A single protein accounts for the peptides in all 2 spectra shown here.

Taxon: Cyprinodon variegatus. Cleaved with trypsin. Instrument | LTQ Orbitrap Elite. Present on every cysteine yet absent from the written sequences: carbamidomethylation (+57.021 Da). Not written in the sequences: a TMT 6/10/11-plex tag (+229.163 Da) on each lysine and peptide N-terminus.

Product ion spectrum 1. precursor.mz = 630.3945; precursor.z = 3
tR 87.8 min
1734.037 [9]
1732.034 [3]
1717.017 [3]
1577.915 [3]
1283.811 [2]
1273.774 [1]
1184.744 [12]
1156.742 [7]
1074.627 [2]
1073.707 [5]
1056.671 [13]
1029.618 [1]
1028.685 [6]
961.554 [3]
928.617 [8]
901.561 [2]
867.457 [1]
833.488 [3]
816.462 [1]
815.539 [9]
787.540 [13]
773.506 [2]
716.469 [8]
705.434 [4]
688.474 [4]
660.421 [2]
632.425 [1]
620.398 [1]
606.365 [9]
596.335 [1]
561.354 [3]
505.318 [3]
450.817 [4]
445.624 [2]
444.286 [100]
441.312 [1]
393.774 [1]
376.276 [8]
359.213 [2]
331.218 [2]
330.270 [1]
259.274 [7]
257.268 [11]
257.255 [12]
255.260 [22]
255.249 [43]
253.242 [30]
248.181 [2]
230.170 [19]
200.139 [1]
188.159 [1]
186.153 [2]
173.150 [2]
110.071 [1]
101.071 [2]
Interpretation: EKVLQQVTEK
Match probability: 0.99
Fragment annotation:
230.170	whole tag
1056.671	b5
787.540	a3
1184.744	b6
606.365	y3
815.539	b3
928.617	b4
716.469	b2
376.276	y1
1156.742	a6
1028.685	a5
705.434	y4
688.474	a2
505.318	y2
961.554	y6
833.488	y5
1283.811	b7
359.213	b1
1074.627	y7
101.071	Q immonium
331.218	a1
816.462	y5-NH3

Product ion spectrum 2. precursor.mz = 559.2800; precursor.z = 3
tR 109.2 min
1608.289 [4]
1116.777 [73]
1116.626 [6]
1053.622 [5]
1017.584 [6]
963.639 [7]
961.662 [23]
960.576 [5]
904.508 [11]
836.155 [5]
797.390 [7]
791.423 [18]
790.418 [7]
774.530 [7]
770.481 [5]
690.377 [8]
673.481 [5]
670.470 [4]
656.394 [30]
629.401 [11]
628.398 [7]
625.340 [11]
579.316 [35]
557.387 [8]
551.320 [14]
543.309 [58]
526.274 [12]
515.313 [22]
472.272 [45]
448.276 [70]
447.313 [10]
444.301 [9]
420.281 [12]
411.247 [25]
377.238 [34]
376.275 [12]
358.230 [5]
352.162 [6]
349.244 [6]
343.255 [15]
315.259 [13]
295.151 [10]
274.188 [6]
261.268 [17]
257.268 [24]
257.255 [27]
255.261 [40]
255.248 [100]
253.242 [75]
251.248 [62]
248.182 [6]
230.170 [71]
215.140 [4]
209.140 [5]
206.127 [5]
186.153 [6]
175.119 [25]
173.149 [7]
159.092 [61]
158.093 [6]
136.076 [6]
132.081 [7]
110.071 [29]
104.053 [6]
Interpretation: FAMWNGDVDHVR
Match probability: 0.99
Fragment annotation:
230.170	whole tag
448.276	b2
159.092	W immonium
579.316	b3
377.238	b1
110.071	H immonium
411.247	y3
175.119	y1
551.320	a3
526.274	y4
420.281	a2
625.340	y5
797.390	y7
274.188	y2
349.244	a1
104.053	M immonium
352.162	VDH internal
158.093	y1-NH3
206.127	y3++
Probably co-isolated: GANAIIITYTLHR (3+, m/z 558.00): b2 358.230, b3 472.272, b4 543.309, b5 656.394, y6 790.418

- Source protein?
  Hydroxysteroid (11-beta) dehydrogenase 1-like a (A0A3Q2EB19).

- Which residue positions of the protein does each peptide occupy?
  EKVLQQVTEK (67-76), FAMWNGDVDHVR (125-136).

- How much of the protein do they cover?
  That is 22 of 287 residues, so 8%.